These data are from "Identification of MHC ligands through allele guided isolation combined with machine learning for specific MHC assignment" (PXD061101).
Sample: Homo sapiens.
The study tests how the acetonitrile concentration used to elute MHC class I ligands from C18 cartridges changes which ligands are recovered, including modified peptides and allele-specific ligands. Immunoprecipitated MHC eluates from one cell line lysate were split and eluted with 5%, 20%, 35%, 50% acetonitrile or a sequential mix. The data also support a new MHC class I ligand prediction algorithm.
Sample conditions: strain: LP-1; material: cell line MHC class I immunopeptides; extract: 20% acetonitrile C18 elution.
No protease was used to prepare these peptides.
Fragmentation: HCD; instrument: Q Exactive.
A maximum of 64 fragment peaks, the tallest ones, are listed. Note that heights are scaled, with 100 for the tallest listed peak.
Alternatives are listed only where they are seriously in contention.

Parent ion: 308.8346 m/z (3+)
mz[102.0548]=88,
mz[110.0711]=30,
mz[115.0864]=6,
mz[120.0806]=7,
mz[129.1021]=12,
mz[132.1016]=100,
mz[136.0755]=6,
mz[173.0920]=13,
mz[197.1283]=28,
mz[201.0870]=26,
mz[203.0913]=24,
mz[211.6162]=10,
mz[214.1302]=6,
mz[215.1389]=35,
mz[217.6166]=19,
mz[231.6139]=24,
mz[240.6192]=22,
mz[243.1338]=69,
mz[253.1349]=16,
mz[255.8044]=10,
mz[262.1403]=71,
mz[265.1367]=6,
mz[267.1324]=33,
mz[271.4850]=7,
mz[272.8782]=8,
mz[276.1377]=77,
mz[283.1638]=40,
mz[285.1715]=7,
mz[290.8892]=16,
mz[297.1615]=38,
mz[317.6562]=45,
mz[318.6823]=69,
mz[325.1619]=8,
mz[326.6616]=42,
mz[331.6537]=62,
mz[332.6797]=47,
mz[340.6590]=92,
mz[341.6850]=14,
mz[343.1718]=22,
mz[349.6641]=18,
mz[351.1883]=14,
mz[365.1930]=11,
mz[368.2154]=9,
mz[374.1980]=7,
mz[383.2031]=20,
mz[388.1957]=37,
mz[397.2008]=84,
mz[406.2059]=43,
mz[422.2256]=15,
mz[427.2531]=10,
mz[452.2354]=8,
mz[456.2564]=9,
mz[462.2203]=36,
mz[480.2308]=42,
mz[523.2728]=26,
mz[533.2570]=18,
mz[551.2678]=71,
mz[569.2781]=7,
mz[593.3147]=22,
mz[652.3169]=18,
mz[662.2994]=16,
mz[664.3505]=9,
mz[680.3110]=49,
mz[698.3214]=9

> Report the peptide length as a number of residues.
It contains 8 residues.

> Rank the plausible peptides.
1) LEGRHAEL | almost certain, 99%

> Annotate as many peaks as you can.
132.1016 y1
102.0548 imm. E
397.2008 b7++
243.1338 b2
332.6797 b6++
406.2059 y7++
480.2308 int. EGRH
297.1615 b5++
388.1957 b7-H2O++
215.1389 a2
110.0711 imm. H
593.3147 b5
343.1718 int. EGR
422.2256 int. GRHA
341.6850 y6++
351.1883 int. GRH
456.2564 b4
664.3505 b6
325.1619 int. EGR-H2O

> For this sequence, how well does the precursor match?
Error -0.5 ppm vs. calculated m/z 308.8348.